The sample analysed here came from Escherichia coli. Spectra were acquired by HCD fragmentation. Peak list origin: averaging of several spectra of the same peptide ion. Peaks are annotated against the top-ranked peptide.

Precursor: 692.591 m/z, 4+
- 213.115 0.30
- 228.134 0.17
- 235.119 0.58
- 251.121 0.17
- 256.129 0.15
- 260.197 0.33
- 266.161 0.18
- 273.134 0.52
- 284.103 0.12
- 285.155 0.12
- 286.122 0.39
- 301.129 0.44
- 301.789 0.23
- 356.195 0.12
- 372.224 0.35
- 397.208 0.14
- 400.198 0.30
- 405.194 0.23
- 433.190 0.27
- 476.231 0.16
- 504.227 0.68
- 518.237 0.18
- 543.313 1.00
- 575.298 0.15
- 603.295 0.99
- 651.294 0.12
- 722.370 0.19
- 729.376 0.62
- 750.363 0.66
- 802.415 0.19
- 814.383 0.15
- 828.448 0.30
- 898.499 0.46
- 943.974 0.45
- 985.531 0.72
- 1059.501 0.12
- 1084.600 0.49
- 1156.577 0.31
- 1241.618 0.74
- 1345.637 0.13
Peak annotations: 260.197 (y2+) | 543.313 (y5+) | 729.376 (y7+) | 828.448 (y8+) | 1241.618 (y12+) | 802.415 (y15++) | 943.974 (y18++) | 286.122 (b3+) | 433.190 (b4+) | 504.227 (b5+) | 603.295 (b6+) | 750.363 (b7+) | 405.194 (a4+) | 476.231 (a5+) | 575.298 (a6+) | 722.370 (a7+) | 235.119 (internal PH) | 266.161 (internal HK) | 397.208 (internal PGEI) | 518.237 (internal PGEPH)
Candidate peptides:
* PGMFAVFMPGEPHKPGC[Carbamidomethyl]VVGEPGEIK, 90%
PTMs: carbamidomethylation on C17
Matched intensity: 61%
Backbone bonds with an ion: 12 of 25
From protein: N-acetylneuraminate anomerase NanQ (nanQ, P45424)
Location: 117-142
Organism: Escherichia coli
Stretches of unproven order: P1-M3, P9-E11, P12-K14, P15-V18, G20-E21, P22-E24, I25-K26